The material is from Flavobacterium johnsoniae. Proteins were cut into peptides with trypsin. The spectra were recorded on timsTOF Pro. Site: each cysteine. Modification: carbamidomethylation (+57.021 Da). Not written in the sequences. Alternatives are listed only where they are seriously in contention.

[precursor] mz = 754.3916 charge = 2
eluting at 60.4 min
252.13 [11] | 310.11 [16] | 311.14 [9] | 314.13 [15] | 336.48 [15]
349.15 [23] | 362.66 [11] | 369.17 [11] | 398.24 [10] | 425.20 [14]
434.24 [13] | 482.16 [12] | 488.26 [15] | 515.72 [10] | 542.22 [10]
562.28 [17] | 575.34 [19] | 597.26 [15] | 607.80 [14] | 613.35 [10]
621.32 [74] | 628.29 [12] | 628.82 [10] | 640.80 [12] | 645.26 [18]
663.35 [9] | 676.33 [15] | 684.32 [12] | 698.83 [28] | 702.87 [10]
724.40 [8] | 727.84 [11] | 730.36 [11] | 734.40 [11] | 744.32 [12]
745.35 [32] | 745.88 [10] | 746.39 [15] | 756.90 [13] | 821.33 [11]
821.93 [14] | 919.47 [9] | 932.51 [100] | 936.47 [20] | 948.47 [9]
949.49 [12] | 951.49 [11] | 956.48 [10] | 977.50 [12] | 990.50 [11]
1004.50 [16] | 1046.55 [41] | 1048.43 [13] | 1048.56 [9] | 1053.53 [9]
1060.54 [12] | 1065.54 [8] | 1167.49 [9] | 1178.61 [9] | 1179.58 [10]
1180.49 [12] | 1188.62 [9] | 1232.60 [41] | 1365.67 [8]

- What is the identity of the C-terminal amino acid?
  That is lysine (K).

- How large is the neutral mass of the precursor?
  Result 1506.769 Da; calc: (m/z − 1.00728) × 2.

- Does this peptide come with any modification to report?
  Negative.

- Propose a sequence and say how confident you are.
  AYNLNPTIPVYDK [99%]

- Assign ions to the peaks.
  [(932.51, "y8+"), (621.32, "y5+"), (1046.55, "y9+"), (349.15, "b3+"), (734.40, "y6+"), (628.82, "y11-NH3++"), (745.88, "precursor-NH3++")]
Likely also present: ETTLEIFNTQDAK/2 at m/z 755.38, with y5+ 562.28, y6+ 676.33, y8+ 936.47, b8+ 948.47